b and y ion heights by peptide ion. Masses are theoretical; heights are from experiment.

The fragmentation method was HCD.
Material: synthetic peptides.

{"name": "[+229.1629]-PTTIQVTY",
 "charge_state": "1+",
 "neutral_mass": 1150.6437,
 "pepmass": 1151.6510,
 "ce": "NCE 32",
 "peakList": [[428.271, 16, "b2"], [529.318, 52, "b3"], [642.402, 47, "b4"], [770.461, 100, "b5"], [869.529, 43, "b6"], [970.577, 17, "b7"]]}

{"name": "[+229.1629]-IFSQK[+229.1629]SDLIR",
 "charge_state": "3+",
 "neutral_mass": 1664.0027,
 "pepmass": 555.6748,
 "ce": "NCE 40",
 "peakList": [[175.119, 53, "y1"], [288.203, 4, "y2"], [343.254, 22, "b1"], [401.287, 48, "y3"], [480.806, 1, "y6²⁺"], [490.323, 12, "b2"], [516.314, 2, "y4"], [531.839, 7, "b5²⁺"], [544.835, 1, "y7²⁺"], [575.355, 4, "b6²⁺"], [577.355, 6, "b3"], [588.351, 7, "y8²⁺"], [603.346, 5, "y5"], [632.869, 100, "b7²⁺"], [661.885, 20, "y9²⁺"], [689.411, 15, "b8²⁺"], [705.413, 5, "b4"], [745.953, 10, "b9²⁺"], [960.604, 2, "y6"], [1088.662, 1, "y7"], [1175.695, 3, "y8"], [1322.763, 3, "y9"]]}

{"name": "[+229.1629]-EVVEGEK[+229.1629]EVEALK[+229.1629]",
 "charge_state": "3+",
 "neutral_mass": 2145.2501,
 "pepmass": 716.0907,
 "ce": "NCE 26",
 "peakList": [[359.213, 32, "b1"], [376.276, 45, "y1"], [458.281, 32, "b2"], [489.360, 18, "y2"], [557.350, 13, "b3"], [560.397, 56, "y3"], [615.361, 33, "b7²⁺"], [637.908, 73, "y7²⁺"], [679.882, 100, "b8²⁺"], [686.392, 41, "b4"], [689.440, 42, "y4"], [729.416, 76, "b9²⁺"], [730.940, 97, "y9²⁺"], [788.508, 33, "y5"], [793.938, 77, "b10²⁺"], [795.461, 33, "y10²⁺"], [829.456, 12, "b11²⁺"], [844.995, 36, "y11²⁺"], [872.456, 27, "b6"], [885.998, 34, "b12²⁺"], [917.551, 12, "y6"]]}

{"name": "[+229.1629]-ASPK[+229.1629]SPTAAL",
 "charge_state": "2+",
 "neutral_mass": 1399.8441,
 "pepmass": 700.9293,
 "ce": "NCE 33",
 "peakList": [[203.139, 2, "y2"], [301.207, 25, "b1"], [388.239, 24, "b2"], [465.295, 23, "b5²⁺"], [472.277, 7, "y5"], [507.313, 2, "y8²⁺"], [513.821, 1, "b6²⁺"], [550.829, 4, "y9²⁺"], [559.309, 3, "y6"], [564.345, 48, "b7²⁺"], [599.863, 85, "b8²⁺"], [635.382, 100, "b9²⁺"], [842.550, 3, "b4"], [916.567, 2, "y7"], [929.582, 5, "b5"], [1013.619, 18, "y8"], [1100.651, 15, "y9"], [1127.682, 1, "b7"], [1198.720, 1, "b8"]]}

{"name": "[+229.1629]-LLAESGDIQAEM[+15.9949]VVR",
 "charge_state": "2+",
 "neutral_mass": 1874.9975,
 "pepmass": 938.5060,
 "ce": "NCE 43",
 "peakList": [[175.119, 53, "y1"], [274.187, 11, "y2"], [343.254, 100, "b1"], [373.256, 12, "y3"], [456.338, 42, "b2"], [527.375, 26, "b3"], [656.418, 22, "b4"], [743.450, 5, "b5"], [800.472, 4, "b6"], [915.498, 44, "b7"], [1028.583, 9, "b8"], [1156.641, 10, "b9"], [1227.678, 2, "b10"]]}

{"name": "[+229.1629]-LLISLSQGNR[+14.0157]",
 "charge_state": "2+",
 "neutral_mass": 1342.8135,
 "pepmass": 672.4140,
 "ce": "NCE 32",
 "peakList": [[189.135, 40, "y1"], [343.254, 100, "b1"], [360.199, 7, "y3"], [456.338, 78, "b2"], [488.258, 7, "y4"], [569.422, 57, "b3"], [575.290, 18, "y5"], [656.454, 35, "b4"], [688.374, 17, "y6"], [769.539, 21, "b5"], [775.406, 60, "y7"], [856.570, 13, "b6"], [888.490, 56, "y8"], [984.629, 5, "b7"], [1001.574, 67, "y9"], [1041.651, 8, "b8"], [1155.693, 16, "b9"]]}

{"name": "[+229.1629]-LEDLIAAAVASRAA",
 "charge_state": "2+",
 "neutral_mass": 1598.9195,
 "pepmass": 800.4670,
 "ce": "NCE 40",
 "peakList": [[343.254, 38, "b1"], [404.225, 10, "y4"], [472.297, 23, "b2"], [587.324, 100, "b3"], [645.368, 9, "y7"], [700.408, 61, "b4"], [716.405, 16, "y8"], [720.425, 13, "b12²⁺"], [787.442, 23, "y9"], [813.492, 40, "b5"], [884.529, 30, "b6"], [900.526, 12, "y10"], [955.566, 19, "b7"], [1013.610, 44, "y11"], [1026.603, 27, "b8"], [1128.637, 15, "y12"], [1257.680, 13, "y13"]]}

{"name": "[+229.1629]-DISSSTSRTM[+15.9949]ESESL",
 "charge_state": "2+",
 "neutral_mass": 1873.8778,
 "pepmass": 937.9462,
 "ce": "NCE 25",
 "peakList": [[219.134, 4, "y2"], [345.197, 54, "b1"], [348.177, 5, "y3"], [458.281, 28, "b2"], [532.283, 7, "b8²⁺"], [545.313, 11, "b3"], [632.345, 4, "b4"], [656.324, 10, "b10²⁺"], [719.377, 6, "b5"], [720.846, 38, "b11²⁺"], [764.362, 11, "b12²⁺"], [820.425, 11, "b6"], [828.883, 100, "b13²⁺"], [872.399, 47, "b14²⁺"], [1330.579, 6, "y12"], [1417.611, 8, "y13"], [1530.695, 18, "y14"]]}

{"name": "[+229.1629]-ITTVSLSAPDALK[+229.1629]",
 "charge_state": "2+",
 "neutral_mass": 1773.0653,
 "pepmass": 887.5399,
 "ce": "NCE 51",
 "peakList": [[343.254, 100, "b1"], [376.276, 49, "y1"], [444.302, 70, "b2"], [489.360, 11, "y2"], [545.350, 62, "b3"], [560.397, 18, "y3"], [644.418, 25, "b4"], [675.424, 3, "y4"], [731.450, 25, "b5"], [772.477, 6, "y5"], [843.514, 1, "y6"], [844.534, 3, "b6"], [931.566, 2, "b7"]]}

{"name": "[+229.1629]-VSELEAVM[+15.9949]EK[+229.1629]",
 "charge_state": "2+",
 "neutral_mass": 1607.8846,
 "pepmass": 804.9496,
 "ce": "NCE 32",
 "peakList": [[329.239, 89, "b1"], [376.276, 74, "y1"], [416.271, 28, "b2"], [505.318, 38, "y2"], [545.313, 84, "b3"], [652.354, 16, "y3"], [658.397, 51, "b4"], [751.422, 9, "y4"], [787.440, 100, "b5"], [822.459, 13, "y5"], [858.477, 93, "b6"], [951.502, 8, "y6"], [957.545, 71, "b7"], [1064.586, 6, "y7"], [1104.581, 5, "b8"], [1193.629, 3, "y8"], [1233.623, 8, "b9"], [1280.661, 12, "y9"]]}

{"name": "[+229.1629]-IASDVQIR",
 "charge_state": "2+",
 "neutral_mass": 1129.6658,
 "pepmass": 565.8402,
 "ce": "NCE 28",
 "peakList": [[175.119, 40, "y1"], [288.203, 3, "y2"], [343.254, 25, "b1"], [414.291, 8, "b2"], [416.262, 2, "y3"], [501.323, 3, "b3"], [515.330, 96, "y4"], [616.350, 100, "b4"], [630.357, 3, "y5"], [715.419, 13, "b5"], [717.389, 7, "y6"], [788.426, 23, "y7"], [843.477, 20, "b6"], [956.561, 10, "b7"]]}

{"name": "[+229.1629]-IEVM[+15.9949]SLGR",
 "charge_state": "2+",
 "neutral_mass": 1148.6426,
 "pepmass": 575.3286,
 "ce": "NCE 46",
 "peakList": [[175.119, 64, "y1"], [232.140, 13, "y2"], [343.254, 56, "b1"], [345.224, 30, "y3"], [432.257, 25, "y4"], [472.297, 100, "b2"], [571.365, 54, "b3"], [718.401, 6, "b4"], [805.433, 2, "b5"]]}